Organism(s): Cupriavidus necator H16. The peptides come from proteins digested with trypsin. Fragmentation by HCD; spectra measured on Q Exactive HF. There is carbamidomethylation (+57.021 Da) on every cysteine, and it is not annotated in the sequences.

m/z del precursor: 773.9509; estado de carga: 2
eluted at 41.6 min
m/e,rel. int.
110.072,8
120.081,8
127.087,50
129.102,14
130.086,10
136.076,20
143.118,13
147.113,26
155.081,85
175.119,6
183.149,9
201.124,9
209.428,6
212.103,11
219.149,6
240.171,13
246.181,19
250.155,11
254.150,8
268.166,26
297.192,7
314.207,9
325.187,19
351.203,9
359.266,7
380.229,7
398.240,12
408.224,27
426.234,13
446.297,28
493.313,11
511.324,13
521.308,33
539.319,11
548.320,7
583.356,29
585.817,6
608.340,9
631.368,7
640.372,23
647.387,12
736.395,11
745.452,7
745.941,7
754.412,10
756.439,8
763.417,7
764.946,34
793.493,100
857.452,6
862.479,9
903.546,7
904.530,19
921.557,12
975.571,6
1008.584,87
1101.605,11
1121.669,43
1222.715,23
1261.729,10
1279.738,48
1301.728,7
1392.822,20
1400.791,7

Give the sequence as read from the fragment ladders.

Taking the precursor at m/z 773.9509 with its charge of 2+, we get a neutral mass of 1545.887 Da.

y ions: C-terminus first, starting mass water plus a proton (19.018):
y1 147.113: +128.095 = K
y2 246.181: +99.068 = V
y3 359.266: +113.085 = L/I
y4 446.297: +87.031 = S
y5 583.356: +137.059 = H
y7 793.493: +210.137 = possibly L/I + P (order not shown)
y8 921.557: +128.064 = Q
y9 1008.584: +87.027 = S
y10 1121.669: +113.085 = L/I
y11 1222.715: +101.046 = T
y12 1279.738: +57.023 = G
y13 1392.822: +113.084 = L/I
From the final y ion to the full peptide (MH+): 154.07 = possibly G + P (order not shown)

Stepping through the b ions from the N-terminus, beginning from a proton (1.007):
b2 155.081: +154.074 = possibly G + P (order not shown)
b3 268.166: +113.085 = L/I
b4 325.187: +57.021 = G
b5 426.234: +101.047 = T
b6 539.319: +113.085 = L/I
b8 754.412: +215.093 = possibly N + T, or Q + S (order not shown)
b ion 1101.605: +347.193 = an unresolved gap
b ion 1301.728: +200.123 = possibly L/I + S, or T + V (order not shown)
b ion 1400.791: +99.063 = V
Last b -> MH+ - H2O (whole peptide): 128.09 = K

Sequence with mass gaps: [gap 154.074]LGTLSQ[gap 210.137]HSLVK. Leu and Ile weigh the same, so both are written L.

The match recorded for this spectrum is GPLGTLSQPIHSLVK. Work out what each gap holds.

154.074 = GP (calculated 154.074)
210.137 = PI (calculated 210.137)
The whole peptide comes to 1545.888 Da, against 1545.887 measured.

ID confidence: 99%
Fragment matches: 110.072 Imm-H, 127.087 a2+, 129.102 y1-H2O+, 130.086 y1-NH3+, 147.113 y1+, 155.081 b2+, 201.124 int(LS), 240.171 a3+, 246.181 y2+, 250.155 b3-H2O+, 268.166 b3+, 297.192 a4+, 325.187 b4+, 359.266 y3+, 398.240 a5+, 408.224 b5-H2O+, 426.234 b5+, 446.297 y4+, 511.324 a6+, 521.308 b6-H2O+, 539.319 b6+, 548.320 int(PIHSL), 583.356 y5+, 585.817 b12-H2O++, 608.340 b7-H2O+, 631.368 y12-H2O++, 640.372 y12++, 647.387 int(PIHSLV), 736.395 b8-H2O+, 754.412 b8+, 764.946 p-H2O++, 793.493 y7+, 903.546 y8-H2O+, 904.530 y8-NH3+, 921.557 y8+, 1008.584 y9+, 1101.605 b11+, 1121.669 y10+, 1222.715 y11+, 1261.729 y12-H2O+, 1279.738 y12+, 1301.728 b13+, 1392.822 y13+, 1400.791 b14+